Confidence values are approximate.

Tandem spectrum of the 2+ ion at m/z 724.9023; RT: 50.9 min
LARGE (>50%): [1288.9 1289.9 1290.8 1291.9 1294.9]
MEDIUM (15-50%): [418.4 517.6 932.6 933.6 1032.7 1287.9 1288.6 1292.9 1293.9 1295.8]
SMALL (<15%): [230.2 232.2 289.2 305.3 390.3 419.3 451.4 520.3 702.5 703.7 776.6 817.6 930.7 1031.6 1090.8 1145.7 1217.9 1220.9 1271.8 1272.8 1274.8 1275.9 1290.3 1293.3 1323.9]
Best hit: [TMTpro]-LVGGANLC[Carbamidomethyl]QGR [0.90]
Formula: C54[13C]7H106N18[15N]2O18S
Mass error: +0.7 ppm
Share of listed intensity explained: 15%
Bonds covered: 6 of 10
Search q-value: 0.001
Marked peaks:
418.4 b(1)
932.6 y(9)
517.6 b(2)
390.3 a(1)
702.5 b(5)
1031.6 y(10)
520.3 y(4)
419.3 b(1)+i
1274.8 b(10)
1217.9 b(9)
232.2 y(2)

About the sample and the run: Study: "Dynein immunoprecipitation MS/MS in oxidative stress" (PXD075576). Material from Homo sapiens was analysed. Dynein immunoprecipitation; on-bead reduction, alkylation, trypsin digestion; TMTpro 18plex labelling, pooled, high-pH reverse-phase fractionation; nanoLC C18 on Orbitrap Eclipse with FAIMS (three compensation voltages), real-time search SPS-MS3 reporter quantification. Cleavage enzyme: trypsin. Recorded with HCD fragmentation (instrument: Orbitrap Eclipse). Expect fragment mass errors of up to 0.5 m/z.